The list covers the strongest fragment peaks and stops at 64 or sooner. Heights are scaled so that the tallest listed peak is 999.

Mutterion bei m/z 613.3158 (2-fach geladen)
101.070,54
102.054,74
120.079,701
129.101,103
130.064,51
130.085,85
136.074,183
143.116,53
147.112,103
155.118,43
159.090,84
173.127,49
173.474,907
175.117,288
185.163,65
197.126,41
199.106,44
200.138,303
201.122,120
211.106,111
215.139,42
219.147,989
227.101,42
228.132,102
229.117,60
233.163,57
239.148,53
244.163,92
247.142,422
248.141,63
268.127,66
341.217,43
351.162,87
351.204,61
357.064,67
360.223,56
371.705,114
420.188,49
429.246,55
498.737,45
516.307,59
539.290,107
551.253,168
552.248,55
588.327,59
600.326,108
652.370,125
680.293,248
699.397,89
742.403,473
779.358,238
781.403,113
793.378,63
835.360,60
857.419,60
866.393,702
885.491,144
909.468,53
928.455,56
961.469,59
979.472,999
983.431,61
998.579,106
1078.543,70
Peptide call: FVLSVENFDR (very strong, 99%)
Molecular formula: C56H84N14O17 | Calculated monoisotopic mass: 1224.6139 Da | Explained intensity: 53% | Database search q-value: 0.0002 | Protein match: Collagen alpha-6(VI) chain-like protein (ROHU_011061, A0A498LVS1) | Precursor neutral mass: 1224.617 Da | Order not shown by the fragments: N7-D9
Peaks accounted for: 979.47 y8, 219.15 a2, 866.39 y7, 120.08 F immonium, 247.14 b2, 175.12 y1, 680.29 y5, 779.36 y6, 551.25 y4, 201.12 internal LS, 211.11 internal VE-H2O, 102.05 E immonium, 1078.54 y9, 229.12 internal VE, 961.47 y8-H2O, 360.22 b3, 429.25 b4-H2O, 173.13 internal LS-CO, 420.19 y3-NH3

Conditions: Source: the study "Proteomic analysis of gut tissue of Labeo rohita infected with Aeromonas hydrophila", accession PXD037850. Origin (species): Labeo rohita. Digestion protease: trypsin. MS/MS on Orbitrap Fusion, fragmentation by HCD.